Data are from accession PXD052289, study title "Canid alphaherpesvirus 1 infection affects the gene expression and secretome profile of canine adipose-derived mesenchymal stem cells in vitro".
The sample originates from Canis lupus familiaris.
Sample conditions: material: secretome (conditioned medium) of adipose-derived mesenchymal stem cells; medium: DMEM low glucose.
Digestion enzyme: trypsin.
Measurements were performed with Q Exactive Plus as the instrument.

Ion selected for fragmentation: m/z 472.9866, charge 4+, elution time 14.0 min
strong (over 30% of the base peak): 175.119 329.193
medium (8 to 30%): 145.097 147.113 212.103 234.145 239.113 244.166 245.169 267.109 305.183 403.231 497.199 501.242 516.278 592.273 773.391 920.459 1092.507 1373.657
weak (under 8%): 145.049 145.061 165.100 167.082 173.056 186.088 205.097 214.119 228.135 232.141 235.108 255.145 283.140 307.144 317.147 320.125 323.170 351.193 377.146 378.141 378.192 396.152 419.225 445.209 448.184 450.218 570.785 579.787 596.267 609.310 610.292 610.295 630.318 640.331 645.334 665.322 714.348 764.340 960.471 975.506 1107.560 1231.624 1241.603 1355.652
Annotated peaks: y1+ +K = 147.113 | y2+ +S = 234.145 | y3+ +A = 305.183 | y4+ +N = 419.225 | y5+ +P = 516.278 | y6+ +N = 630.318 | y12++ = 640.331 | b2+ +HE = 267.109 | b3+ +E = 396.152 | b4+ +T = 497.199 | b8+ = 960.471 | b10++ +PT = 579.787 | b12+ +TN = 1373.657 | y7-NH3+ = 714.348 | b3-H2O+ = 378.141 | b5-H2O+ = 592.273 | b10-H2O++ = 570.785 | b11-H2O+ = 1241.603 | b12-H2O+ = 1355.652 | a2+ = 239.113 | int(PNA) = 283.140 | int(TTN) = 317.147
First choice: HEETLGHRPTTNPNASK - 99%
Modifications: none
Monoisotopic mass: 1887.9187 Da
Precursor mass error: -0.8 ppm
Backbone bonds with an ion: 12 of 16
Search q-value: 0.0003
Source protein: Cysteine and glycine-rich protein 1 (CSRP1, A0A8I3P4V5)
Residues: 236-252
Precursor neutral mass: 1887.917 Da
Order taken from the database: H1-E2, G6-R8, P9-T10